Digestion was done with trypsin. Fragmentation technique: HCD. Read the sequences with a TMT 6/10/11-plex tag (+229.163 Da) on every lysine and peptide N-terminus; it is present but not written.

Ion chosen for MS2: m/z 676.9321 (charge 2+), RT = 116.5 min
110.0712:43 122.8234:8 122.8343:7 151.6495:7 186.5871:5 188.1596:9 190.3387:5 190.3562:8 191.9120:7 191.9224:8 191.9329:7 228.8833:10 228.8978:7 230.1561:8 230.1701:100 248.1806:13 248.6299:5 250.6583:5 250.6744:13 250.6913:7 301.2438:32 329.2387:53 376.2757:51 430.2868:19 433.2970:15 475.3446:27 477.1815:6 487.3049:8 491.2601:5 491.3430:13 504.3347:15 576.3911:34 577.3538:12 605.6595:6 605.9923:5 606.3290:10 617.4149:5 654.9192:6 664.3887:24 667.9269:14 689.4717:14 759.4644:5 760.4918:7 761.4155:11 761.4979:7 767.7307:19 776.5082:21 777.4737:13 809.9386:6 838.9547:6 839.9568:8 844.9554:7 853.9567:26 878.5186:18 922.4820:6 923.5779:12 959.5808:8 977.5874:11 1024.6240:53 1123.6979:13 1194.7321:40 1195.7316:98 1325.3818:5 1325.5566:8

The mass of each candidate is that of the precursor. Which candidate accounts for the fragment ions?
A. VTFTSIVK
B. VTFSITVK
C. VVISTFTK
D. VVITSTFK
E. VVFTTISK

B
Matching b and y ions: 10 for A, 14 for B, 4 for C, 4 for D and 6 for E.

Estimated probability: 99%
Peak annotations:
230.1701,cleaved tag
329.2387,b_1
1024.6240,y_7
376.2757,y_1
576.3911,y_3
301.2438,a_1
475.3446,y_2
664.3887,b_4
776.5082,y_5
430.2868,b_2
878.5186,b_6
667.9269,precursor-H2O²⁺
689.4717,y_4
777.4737,b_5
577.3538,b_3
923.5779,y_6
977.5874,b_7
959.5808,b_7-H2O
759.4644,b_5-H2O